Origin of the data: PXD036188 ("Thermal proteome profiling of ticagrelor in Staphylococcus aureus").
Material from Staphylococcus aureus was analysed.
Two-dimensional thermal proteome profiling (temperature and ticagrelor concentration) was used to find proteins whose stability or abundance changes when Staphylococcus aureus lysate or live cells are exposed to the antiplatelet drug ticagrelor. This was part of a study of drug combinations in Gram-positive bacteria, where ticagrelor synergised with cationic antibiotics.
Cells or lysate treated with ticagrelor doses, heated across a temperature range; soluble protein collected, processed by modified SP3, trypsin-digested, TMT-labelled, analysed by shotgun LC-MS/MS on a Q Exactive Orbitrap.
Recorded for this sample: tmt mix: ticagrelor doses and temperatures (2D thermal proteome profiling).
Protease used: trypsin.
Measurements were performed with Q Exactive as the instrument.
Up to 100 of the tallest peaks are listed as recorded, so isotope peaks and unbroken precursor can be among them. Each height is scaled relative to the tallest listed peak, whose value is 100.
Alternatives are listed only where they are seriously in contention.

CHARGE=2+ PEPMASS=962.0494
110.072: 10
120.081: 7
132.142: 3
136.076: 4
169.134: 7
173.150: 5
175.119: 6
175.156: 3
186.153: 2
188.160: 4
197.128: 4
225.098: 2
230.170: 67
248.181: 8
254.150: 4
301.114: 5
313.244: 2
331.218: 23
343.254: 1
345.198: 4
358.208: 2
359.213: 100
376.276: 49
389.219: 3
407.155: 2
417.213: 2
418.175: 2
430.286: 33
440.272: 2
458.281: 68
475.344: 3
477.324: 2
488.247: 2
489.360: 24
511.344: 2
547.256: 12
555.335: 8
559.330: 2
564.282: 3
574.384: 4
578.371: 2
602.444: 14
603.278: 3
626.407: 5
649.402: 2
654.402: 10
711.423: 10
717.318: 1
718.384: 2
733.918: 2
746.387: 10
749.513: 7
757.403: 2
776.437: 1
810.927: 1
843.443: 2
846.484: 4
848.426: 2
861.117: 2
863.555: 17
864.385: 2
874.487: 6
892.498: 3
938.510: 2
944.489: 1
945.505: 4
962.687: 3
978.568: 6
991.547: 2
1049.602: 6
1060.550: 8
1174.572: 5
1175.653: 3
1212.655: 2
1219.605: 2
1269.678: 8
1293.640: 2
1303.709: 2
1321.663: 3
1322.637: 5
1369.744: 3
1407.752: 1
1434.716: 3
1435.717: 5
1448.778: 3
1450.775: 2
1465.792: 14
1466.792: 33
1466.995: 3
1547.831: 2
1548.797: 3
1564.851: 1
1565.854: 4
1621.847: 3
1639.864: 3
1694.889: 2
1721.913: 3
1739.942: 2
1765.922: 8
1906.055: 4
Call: (+229.16)-EVPVGYAN(+0.98)NFLLK(+229.16)
Confidence in the match: secure
PTMs: a TMT 6/10/11-plex tag on the N-terminus, deamidation on N8 and a TMT 6/10/11-plex tag on K13 | Calculated mass: 1922.0919 Da | Precursor mass error: -4.0 ppm | Explained intensity: 64% | Bonds covered: 11 of 12 | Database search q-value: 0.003 | From protein: Large ribosomal subunit protein bL9 (rplI, P66317) | Protein positions: 20-32 | Neutral mass: 1922.084 Da
Ions assigned: b1 359.213 | b2 458.281 | whole tag 230.170 | y1 376.276 | a2 430.286 | y2 489.360 | a1 331.218 | y5 863.555 | y3 602.444 | b5 711.423 | b4 654.402 | b8 1060.550 | b3 555.335 | imm. F 120.081 | y4 749.513 | internal VP-CO 169.134 | b6 874.487 | a4 626.407 | internal AN(+0.98)N 301.114 | internal VP 197.128 | imm. Y 136.076 | internal PVG 254.150 | b10 1321.663 | internal PVGYAN(+0.98) 603.278 | internal PVGYA 488.247 | internal PVGY 417.213 | b2-H2O 440.272 | b12 1547.831 | internal GYAN(+0.98) 407.155